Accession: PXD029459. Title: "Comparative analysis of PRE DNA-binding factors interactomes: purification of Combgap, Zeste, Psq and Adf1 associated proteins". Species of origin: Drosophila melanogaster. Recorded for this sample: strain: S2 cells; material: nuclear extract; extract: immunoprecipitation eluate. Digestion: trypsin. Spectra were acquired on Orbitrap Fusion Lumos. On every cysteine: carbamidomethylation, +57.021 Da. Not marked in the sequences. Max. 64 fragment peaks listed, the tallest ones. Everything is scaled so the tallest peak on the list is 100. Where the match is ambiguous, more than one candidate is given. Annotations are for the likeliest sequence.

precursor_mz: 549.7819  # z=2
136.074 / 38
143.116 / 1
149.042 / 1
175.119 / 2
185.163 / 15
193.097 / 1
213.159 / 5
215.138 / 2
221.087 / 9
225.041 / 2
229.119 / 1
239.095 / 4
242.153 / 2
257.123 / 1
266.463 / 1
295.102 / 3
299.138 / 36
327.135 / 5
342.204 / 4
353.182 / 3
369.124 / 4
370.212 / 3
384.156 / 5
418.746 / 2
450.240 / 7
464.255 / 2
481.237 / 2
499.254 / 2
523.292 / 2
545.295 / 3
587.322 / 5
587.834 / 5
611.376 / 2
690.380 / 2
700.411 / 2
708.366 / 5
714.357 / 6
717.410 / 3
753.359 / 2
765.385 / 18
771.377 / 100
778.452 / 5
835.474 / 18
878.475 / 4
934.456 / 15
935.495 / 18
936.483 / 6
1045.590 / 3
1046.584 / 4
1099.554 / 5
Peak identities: y1 at 175.119, y4 at 545.295, y5 at 708.366, y6 at 765.385, y7 at 878.475, y8 at 935.495, a2 at 193.097, immonium Y at 136.074
Hits:
* YGLGYEQLR 0.99
Bonds covered: 6 of 8; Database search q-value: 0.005; From protein: LP04613p (Dmel\CG10877, Q9VDL4); Protein positions: 149-157; Organism: Drosophila melanogaster